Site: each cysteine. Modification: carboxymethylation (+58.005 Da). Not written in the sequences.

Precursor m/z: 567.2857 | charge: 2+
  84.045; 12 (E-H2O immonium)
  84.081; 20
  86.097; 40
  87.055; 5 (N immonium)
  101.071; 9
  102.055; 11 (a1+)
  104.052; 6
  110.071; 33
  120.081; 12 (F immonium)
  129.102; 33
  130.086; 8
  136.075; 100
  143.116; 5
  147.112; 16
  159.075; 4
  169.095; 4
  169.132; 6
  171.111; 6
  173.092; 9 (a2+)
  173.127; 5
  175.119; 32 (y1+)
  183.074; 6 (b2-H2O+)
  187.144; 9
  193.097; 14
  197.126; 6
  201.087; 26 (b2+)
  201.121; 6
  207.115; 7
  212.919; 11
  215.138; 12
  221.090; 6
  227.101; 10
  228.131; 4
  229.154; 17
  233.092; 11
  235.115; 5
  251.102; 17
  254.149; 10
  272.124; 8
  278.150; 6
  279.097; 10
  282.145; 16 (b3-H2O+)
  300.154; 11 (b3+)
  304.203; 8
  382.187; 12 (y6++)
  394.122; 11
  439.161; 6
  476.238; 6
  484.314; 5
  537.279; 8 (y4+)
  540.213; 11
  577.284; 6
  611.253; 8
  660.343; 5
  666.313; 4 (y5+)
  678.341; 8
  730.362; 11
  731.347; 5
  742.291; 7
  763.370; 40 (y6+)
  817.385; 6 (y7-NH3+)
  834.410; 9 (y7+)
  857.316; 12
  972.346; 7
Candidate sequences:
1. EAVAPEFTNR - 99%
Theoretical neutral mass: 1132.5513 Da; Precursor mass error: +4.9 ppm; Share of listed intensity explained: 27%; Cleavages seen: 6 of 9; Residues whose order the peaks leave open: E1-A2, F7-N9
Another precursor seems to contribute: YDDMATCMK (2+), giving y1+ 147.112, b2+ 279.097, b3+ 394.122, y4+ 540.213, y5+ 611.253, y6+ 742.291, y7+ 857.316, y8+ 972.346

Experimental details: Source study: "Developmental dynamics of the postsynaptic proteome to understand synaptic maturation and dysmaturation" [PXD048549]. Species listed for the study: Callithrix jacchus and Mus musculus. The study tracks how the protein composition of the postsynaptic density changes during brain development in mice (2 to 12 weeks) and common marmosets (0 to 24 months) using label-free proteomics of purified postsynaptic density fractions. This dataset holds a single marmoset brain run, so it supports no within-dataset comparison. Recorded for this sample: health: normal; time: adult; extract: postsynaptic density fraction. Cleaved with trypsin. Fragment spectra were generated by HCD and measured on Q Exactive HF-X.